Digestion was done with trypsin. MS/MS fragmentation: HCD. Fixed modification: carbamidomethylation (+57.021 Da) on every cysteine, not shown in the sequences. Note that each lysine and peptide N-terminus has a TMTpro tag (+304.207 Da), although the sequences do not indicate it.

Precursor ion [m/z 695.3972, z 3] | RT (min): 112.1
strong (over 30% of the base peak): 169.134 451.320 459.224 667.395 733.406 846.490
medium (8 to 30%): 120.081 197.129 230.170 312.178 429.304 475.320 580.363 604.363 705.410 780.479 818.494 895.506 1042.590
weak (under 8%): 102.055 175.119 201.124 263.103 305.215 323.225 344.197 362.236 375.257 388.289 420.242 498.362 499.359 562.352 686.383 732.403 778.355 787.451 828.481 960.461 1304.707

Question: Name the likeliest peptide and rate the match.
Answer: GLEEIPVFDISEK - confident

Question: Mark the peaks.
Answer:
102.055: imm(E)
120.081: imm(F)
169.134: int(PV-CO)
197.129: int(PV)
201.124: int(IS)
263.103: int(FD)
305.215: cleaved tag
344.197: int(PVF)
362.236: b1
451.320: y1
459.224: int(PVFD)
475.320: b2
562.352: y2-H2O
580.363: y2
604.363: b3
667.395: y3
705.410: a4
732.403: y10-NH3²⁺
733.406: b4
780.479: y4
818.494: a5
828.481: b5-H2O
846.490: b5
895.506: y5
1042.590: parent²⁺
1304.707: b9

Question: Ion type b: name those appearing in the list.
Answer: b1, b2, b3, b4, b5 and b9.